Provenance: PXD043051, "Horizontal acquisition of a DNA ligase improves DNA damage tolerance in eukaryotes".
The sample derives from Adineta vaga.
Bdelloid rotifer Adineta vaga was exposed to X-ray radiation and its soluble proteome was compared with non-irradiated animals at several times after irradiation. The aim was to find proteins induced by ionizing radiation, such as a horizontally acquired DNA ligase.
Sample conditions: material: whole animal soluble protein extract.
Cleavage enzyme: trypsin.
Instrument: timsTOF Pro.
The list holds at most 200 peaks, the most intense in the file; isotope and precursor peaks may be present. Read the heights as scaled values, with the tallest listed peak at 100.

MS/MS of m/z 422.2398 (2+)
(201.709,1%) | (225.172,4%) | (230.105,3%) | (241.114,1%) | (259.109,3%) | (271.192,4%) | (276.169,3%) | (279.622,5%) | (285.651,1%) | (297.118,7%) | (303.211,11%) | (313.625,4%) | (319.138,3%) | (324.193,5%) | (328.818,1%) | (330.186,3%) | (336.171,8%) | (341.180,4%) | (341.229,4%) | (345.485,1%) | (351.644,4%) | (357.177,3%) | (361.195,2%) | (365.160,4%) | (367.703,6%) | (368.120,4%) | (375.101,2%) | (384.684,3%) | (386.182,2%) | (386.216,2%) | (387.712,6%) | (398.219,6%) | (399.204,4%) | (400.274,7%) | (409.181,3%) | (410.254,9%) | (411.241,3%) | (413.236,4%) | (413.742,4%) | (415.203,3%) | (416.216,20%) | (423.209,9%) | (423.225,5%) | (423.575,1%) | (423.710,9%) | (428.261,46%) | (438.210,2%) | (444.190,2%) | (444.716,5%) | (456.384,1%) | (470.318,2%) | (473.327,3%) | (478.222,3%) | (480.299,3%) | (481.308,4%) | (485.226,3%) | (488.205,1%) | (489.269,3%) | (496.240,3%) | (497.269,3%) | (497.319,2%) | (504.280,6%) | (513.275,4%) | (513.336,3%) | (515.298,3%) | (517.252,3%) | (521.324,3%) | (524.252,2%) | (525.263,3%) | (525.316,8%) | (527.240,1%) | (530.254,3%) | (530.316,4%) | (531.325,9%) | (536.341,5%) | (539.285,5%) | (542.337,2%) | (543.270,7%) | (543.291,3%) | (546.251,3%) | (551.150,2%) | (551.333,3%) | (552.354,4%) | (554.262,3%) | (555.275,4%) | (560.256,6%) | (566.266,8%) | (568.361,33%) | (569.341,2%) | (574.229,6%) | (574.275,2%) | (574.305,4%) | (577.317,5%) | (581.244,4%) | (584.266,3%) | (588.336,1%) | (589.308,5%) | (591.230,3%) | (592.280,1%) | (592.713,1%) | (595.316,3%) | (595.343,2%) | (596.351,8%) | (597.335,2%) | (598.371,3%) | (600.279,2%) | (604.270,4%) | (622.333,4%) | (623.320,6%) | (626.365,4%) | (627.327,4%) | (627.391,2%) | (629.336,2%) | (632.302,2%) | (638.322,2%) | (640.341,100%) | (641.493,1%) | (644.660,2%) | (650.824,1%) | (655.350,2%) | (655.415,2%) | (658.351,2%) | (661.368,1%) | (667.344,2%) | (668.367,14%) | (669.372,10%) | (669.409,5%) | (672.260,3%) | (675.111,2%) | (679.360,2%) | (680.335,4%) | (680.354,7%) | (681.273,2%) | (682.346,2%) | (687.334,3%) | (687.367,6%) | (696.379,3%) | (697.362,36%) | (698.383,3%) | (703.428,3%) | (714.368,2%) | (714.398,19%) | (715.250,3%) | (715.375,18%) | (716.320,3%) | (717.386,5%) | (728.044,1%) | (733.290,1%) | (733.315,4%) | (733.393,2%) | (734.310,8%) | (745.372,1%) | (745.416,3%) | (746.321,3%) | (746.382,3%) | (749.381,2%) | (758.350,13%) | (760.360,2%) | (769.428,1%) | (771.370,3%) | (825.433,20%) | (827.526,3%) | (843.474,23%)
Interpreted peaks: 416.216 (y4), 687.367 (y7 +LAS), 341.229 (b3 +RLA), 428.261 (b4 +S), 525.316 (b5 +P), 640.341 (b6 +D), 697.362 (b7 +G), 410.254 (b4-18), 622.333 (b6-18), 623.320 (b6-17), 680.335 (b7-17), 497.319 (a5), 669.372 (a7), 413.236 (parent-18^2), 843.474 (parent)
Shortlist:
#1 RLASPDGK	0.98
Precursor mass error: +4.8 ppm | Matched intensity: 32% | Measured neutral mass: 842.465 Da